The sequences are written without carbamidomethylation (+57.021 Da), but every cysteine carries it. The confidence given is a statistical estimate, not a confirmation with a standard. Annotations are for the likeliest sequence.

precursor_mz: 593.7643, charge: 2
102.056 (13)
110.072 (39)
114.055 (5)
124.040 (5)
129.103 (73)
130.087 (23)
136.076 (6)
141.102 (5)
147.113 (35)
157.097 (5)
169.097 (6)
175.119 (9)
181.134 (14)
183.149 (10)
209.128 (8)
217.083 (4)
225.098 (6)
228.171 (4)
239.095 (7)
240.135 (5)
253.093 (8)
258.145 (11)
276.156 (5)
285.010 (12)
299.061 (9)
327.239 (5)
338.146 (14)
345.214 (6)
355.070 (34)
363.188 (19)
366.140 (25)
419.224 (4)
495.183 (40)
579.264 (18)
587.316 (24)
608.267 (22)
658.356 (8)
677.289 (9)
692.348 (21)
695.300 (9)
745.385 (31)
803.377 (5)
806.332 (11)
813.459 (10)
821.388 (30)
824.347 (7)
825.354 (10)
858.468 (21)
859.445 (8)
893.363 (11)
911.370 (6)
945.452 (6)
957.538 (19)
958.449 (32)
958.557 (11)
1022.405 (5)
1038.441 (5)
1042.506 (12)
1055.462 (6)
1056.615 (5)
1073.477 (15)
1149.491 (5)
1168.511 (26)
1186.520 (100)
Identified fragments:
102.056	E immonium
110.072	H immonium
114.055	b1
129.103	y1-H2O
130.087	y1-NH3
147.113	y1
217.083	int SE
225.098	int DH-CO
253.093	int DH
258.145	y2-H2O
276.156	y2
338.146	a3
363.188	y3
366.140	b3
495.183	b4
579.264	y5
608.267	b5
677.289	b6-H2O
692.348	y6
695.300	b6
803.377	y7-H2O
806.332	b7-H2O
821.388	y7
824.347	b7
893.363	b8-H2O
911.370	b8
958.449	y8
1022.405	b9-H2O
1055.462	y9-H2O
1073.477	y9
1186.520	p
Rank 1: [Acetyl]-ADHELSESEK (confidence 0.99)
Modified residues: acetylation on the N-terminus
Elemental formula: C48H75N13O22
Calculated mass: 1185.5150 Da
Precursor mass error: -0.8 ppm
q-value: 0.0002
Neutral mass: 1185.514 Da

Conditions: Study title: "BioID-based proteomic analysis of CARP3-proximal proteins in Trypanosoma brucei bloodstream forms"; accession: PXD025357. Taxonomy: Trypanosoma brucei. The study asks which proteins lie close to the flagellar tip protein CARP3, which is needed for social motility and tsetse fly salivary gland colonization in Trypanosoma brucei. Experimental condition: material: cells; time: bloodstream form. Proteins were digested with trypsin. Measured on Q Exactive. Fragments with a clear isotope pattern were recalculated as singly charged ions.